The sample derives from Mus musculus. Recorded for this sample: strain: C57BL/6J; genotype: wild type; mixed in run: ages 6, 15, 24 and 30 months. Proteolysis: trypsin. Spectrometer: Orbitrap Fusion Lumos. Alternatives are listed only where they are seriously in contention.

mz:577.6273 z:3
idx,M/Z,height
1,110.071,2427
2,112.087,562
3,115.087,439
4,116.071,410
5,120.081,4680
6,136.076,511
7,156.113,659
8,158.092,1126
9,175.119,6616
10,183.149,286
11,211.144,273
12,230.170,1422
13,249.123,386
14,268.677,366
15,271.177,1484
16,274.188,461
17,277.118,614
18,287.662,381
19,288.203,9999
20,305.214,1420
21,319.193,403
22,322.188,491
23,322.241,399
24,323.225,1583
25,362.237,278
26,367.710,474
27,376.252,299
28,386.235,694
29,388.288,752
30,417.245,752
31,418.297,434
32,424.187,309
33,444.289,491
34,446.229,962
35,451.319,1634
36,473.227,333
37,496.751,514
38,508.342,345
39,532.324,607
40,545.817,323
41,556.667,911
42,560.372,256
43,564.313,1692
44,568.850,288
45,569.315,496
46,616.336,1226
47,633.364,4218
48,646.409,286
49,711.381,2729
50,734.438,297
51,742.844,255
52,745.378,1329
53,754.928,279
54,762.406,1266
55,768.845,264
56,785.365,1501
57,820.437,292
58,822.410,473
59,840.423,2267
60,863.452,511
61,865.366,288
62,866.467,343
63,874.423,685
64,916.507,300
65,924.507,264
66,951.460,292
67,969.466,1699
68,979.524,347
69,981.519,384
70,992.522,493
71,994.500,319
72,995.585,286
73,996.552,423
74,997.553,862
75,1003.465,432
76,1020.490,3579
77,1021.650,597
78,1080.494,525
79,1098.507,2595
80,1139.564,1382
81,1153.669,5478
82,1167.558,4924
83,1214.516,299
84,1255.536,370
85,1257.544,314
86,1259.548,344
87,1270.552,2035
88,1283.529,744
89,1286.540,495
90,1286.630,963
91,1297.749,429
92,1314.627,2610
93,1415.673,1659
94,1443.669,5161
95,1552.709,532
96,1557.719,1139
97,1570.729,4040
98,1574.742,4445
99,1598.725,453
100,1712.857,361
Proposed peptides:
#1 (+304.21)-RGDEEEFFEIR: near certain, 99%
Mods: a TMTpro tag on the N-terminus | Monoisotopic mass: 1729.8596 Da | Precursor mass error: +0.3 ppm | Intensity explained: 60% | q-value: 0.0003 | Source protein: PX domain-containing protein 1 (Pxdc1, Q8JZU6) | Protein positions: 32-42 | Precursor neutral mass: 1729.860 Da
Ion assignments: 112.087: immonium R-NH3, 120.081: immonium F, 158.092: y1-NH3, 175.119: y1, 249.123: internal EF-CO, 271.177: y2-NH3, 277.118: internal EF, 288.203: y2, 305.214: cleaved tag, 417.245: y3, 424.187: y10(3+), 446.229: b5(2+), 564.313: y4, 616.336: b3-NH3, 633.364: b3, 711.381: y5, 745.378: b4-NH3, 762.406: b4, 822.410: y6-H2O, 840.423: y6, 874.423: b5-NH3, 951.460: y7-H2O, 969.466: y7, 1003.465: b6-NH3, 1020.490: b6, 1080.494: y8-H2O, 1098.507: y8, 1139.564: a7, 1167.558: b7, 1270.552: y10, 1286.630: a8, 1314.627: b8, 1415.673: a9, 1443.669: b9